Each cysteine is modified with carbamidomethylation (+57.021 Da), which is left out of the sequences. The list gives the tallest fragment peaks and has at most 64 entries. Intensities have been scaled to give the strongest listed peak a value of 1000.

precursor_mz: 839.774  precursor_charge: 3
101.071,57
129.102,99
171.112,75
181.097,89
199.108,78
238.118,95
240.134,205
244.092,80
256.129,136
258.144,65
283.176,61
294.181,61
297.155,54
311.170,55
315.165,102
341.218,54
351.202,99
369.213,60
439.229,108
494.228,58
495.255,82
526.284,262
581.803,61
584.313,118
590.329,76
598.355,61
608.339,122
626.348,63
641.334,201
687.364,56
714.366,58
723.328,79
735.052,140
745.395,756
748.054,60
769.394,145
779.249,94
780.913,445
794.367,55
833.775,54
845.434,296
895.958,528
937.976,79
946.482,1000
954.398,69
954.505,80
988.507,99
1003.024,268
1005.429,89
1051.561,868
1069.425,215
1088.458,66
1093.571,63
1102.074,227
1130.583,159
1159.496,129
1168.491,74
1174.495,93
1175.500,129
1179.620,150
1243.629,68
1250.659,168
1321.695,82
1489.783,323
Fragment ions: 584.313 is y6, 641.334 is y7, 769.394 is y8, 954.505 is y10, 1051.561 is y11, 526.284 is y11^2, 1179.620 is y12, 1250.659 is y13, 1321.695 is y14, 1489.783 is y16, 745.395 is y16^2, 780.913 is y17^2, 845.434 is y18^2, 895.958 is y19^2, 946.482 is y20^2, 1003.024 is y21^2, 1102.074 is y23^2, 1130.583 is y24^2, 258.144 is b3, 315.165 is b4, 626.348 is b7, 581.803 is y12-NH3^2, 937.976 is y20-NH3^2, 240.134 is b3-H2O, 297.155 is b4-H2O, 495.255 is b6-H2O, 608.339 is b7-H2O, 598.355 is a7, 833.775 is p-H2O^3, 171.112 is internal LG, 181.097 is internal PT-H2O, 199.108 is internal PT, 238.118 is internal GPT-H2O, 256.129 is internal GPT, 283.176 is internal PGK, 311.170 is internal APAA, 369.213 is internal LGPT, 439.229 is internal PAAAQ, 101.071 is imm Q
Best match: GSLGPTLTTEAPAAAQPGKQGPPGTGR
Probability correct: 99%
Modified residues: none
Theoretical neutral mass: 2516.2983 Da
Matched intensity: 78%
Source protein: Myosin light chain kinase 3 (MYLK3, Q32MK0)
Position in protein: 354-380
Taxon: Homo sapiens
Precursor neutral mass: 2516.300 Da
Residues whose order the peaks leave open: G1-L3, P5-T6, P12-A13, G18-K19, P22-R27
Further peaks fit a co-eluting peptide: NADM(ox)SEDMQQDAVDCATQAM(ox)EK, 3+, precursor 840.66. Ions: 494.228 is y4, 723.328 is y6, 779.249 is b7, 794.367 is y7, 954.398 is y8, 1069.425 is y9, 1168.491 is y10

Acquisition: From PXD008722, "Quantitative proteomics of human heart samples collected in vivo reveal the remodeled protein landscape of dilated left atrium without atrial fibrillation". This sample is of Homo sapiens origin. Experimental condition: material: right atrium biopsy; clinical group: mitral valve regurgitation; fraction: 2. Proteins were proteolysed with trypsin. Acquisition details: instrument Q Exactive, fragmentation HCD.